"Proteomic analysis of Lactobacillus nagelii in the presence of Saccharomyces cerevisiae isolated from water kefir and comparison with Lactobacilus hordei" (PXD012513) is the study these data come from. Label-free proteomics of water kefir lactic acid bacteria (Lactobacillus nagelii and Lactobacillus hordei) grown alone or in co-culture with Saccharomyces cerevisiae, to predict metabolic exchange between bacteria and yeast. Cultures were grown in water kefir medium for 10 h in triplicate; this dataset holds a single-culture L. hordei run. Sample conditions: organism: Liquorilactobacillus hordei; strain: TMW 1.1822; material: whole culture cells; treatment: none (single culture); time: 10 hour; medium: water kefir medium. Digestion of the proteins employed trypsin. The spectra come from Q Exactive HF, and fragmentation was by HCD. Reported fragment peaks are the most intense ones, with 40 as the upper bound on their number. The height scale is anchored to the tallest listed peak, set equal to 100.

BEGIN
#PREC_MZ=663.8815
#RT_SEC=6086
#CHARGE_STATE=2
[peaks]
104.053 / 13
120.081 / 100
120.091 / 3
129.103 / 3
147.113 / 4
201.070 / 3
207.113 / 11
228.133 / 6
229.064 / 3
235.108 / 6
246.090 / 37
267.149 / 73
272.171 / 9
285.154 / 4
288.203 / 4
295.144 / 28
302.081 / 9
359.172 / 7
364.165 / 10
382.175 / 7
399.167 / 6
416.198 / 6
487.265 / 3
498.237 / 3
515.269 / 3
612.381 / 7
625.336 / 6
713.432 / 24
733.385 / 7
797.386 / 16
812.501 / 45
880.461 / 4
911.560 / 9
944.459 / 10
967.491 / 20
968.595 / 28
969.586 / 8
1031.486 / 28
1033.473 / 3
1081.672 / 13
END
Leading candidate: MNLGVVTLNLPR
Reliability: near certain
Formula: C58H103N17O16S; Calculated monoisotopic mass: 1325.7489 Da; Share of listed intensity explained: 37%; Backbone bonds with an ion: 7 of 11; Measured neutral mass: 1325.748 Da; Order not shown by the fragments: M1-N2, L8-L10, P11-R12
Ion assignments:
ion	m/z
immonium M	104.053
b(2)-NH3	229.064
b(2)	246.090
y(2)	272.171
NLG internal	285.154
b(3)	359.172
b(4)-NH3	399.167
b(4)	416.198
b(5)-NH3	498.237
b(5)	515.269
y(5)	612.381
y(6)	713.432
y(7)	812.501
y(8)	911.560
y(9)	968.595
y(10)	1081.672
Probable co-eluting peptide: FFSFGDAM[+15.9949]FIK/2 at m/z 663.32, with y(1) 147.113, b(2) 295.144, b(3) 382.175, y(5) 625.336, y(7) 797.386, y(8) 944.459, y(9) 1031.486